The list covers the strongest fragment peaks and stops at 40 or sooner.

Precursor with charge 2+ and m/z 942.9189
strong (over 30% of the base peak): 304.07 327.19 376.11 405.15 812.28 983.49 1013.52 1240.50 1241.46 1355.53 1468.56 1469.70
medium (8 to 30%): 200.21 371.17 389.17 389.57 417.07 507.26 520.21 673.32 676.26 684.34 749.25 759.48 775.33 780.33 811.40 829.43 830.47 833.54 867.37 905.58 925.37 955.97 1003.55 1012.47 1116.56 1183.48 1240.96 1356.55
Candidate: GDMIIDGGNSLYEDTER
Reliability: 0.98
Molecular formula: C77H121N21O32S
Calculated monoisotopic mass: 1883.8207 Da
Precursor mass error: +1.3 ppm
Protein: 6-phosphogluconate dehydrogenase, decarboxylating (Tery_1834, Q114I4)
Position in protein: 95-111
Protein's organism: Trichodesmium erythraeum
Annotated peaks:
| m/z | ion |
|---|---|
| 405.15 | y3 |
| 520.21 | y4 |
| 812.28 | y6 |
| 925.37 | y7 |
| 1012.47 | y8 |
| 1183.48 | y10 |
| 1240.50 | y11 |
| 1355.53 | y12 |
| 1468.56 | y13 |
| 417.07 | b4 |
| 905.58 | y16-18(2+) |
| 684.34 | b7-18 |
| 389.17 | a4 |
| 304.07 | y2 or b3 |
| 1356.55 | y12+i |
| 1469.70 | y13+i |

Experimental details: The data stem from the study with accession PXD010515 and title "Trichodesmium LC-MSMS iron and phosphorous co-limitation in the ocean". In terms of species, the sample is from Trichodesmium erythraeum IMS101. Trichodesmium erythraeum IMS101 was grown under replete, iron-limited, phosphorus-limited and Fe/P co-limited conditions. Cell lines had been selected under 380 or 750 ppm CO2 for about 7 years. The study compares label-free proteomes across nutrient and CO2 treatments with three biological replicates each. The peptides come from proteins digested with trypsin. Run on Orbitrap Fusion. Fragments were measured at unit resolution, so match them within 0.5 m/z.